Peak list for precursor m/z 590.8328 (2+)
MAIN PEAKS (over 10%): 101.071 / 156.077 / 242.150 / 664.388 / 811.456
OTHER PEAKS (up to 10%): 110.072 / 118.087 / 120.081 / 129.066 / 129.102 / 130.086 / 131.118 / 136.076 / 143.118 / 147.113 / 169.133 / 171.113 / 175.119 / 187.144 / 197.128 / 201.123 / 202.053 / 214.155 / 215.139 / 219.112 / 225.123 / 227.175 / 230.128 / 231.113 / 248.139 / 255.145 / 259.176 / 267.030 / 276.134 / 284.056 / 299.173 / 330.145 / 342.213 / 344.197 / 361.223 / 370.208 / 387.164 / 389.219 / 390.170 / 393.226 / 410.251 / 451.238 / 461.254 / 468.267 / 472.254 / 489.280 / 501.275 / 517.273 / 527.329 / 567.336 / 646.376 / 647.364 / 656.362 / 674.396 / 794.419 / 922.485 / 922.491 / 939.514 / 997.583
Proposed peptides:
- AGLQFPVGRVH [50%]
- AGIQFPVGRVH [50%]
I/L variants: identical fragment masses.
Matched peaks for the leading candidate: 664.388 (y6+) | 811.456 (y7+) | 242.150 (b3+) | 156.077 (y1+) | 101.071 (a2+) | 370.208 (b4+) | 197.128 (PV internal) | 939.514 (y8+) | 120.081 (imm F) | 110.072 (imm H) | 276.134 (QF internal) | 468.267 (y4+) | 922.491 (y8-NH3+) | 171.113 (GL internal) | 567.336 (y5+) | 169.133 (PV-CO internal) | 299.173 (GLQ internal) | 410.251 (PVGR internal) | 472.254 (QFPV internal) | 248.139 (QF-CO internal) | 517.273 (b5+) | 143.118 (GL-CO internal) | 647.364 (y6-NH3+) | 344.197 (FPV internal) | 255.145 (y2+) | 389.219 (LQF internal) | 214.155 (a3+) | 129.066 (b2+) | 489.280 (a5+) | 342.213 (a4+) | 451.238 (y4-NH3+)

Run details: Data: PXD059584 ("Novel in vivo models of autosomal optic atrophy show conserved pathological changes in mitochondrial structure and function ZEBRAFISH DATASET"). Sampled organism(s): Danio rerio. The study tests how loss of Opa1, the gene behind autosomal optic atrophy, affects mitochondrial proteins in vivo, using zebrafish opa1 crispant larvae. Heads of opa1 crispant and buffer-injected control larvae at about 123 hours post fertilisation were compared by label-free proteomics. Sample details: material: larval heads. The proteins had been digested by trypsin. Mass spectrometer: Q Exactive. Charge deconvolution was applied to those fragments whose charge was readable.